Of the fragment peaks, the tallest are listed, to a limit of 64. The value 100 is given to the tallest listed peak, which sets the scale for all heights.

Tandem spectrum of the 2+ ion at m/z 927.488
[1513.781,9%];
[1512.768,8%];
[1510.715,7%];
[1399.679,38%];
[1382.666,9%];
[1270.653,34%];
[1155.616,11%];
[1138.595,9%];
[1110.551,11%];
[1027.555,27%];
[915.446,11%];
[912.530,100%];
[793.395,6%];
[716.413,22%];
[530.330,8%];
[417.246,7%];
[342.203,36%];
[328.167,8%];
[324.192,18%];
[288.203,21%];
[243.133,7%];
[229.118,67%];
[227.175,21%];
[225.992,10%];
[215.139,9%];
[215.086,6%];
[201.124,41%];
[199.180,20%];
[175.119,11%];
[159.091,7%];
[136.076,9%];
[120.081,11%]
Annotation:
* 175.119 = y_1 +R
* 288.203 = y_2 +L
* 417.246 = y_3 +E
* 530.330 = y_4 +L
* 716.413 = y_5 +W
* 912.530 = y_7 +PV
* 1027.555 = y_8 +D
* 1155.616 = y_9 +Q
* 1270.653 = y_10 +D
* 1399.679 = y_11 +E
* 1512.768 = y_12 +L
* 229.118 = b_2 +EV
* 342.203 = b_3 +L
* 1138.595 = y_9-NH3
* 1382.666 = y_11-NH3
* 324.192 = b_3-H2O
* 201.124 = a_2
* 199.180 = LL-CO internal
* 215.139 = LE-CO internal
* 227.175 = LL internal
* 243.133 = LE internal
* 159.091 = immonium W
* 1513.781 = y_12 M+1
Peptide: EVLLEDQDPVWLELR - high, 99%
Share of listed intensity explained: 87% | Backbone bonds with an ion: 12 of 14 | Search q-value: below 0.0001 | Precursor neutral mass: 1852.961 Da

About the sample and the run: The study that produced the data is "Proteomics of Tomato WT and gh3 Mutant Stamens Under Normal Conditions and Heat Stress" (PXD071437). The material is from Solanum lycopersicum. enzyme=trypsin. Acquisition was done on Q Exactive.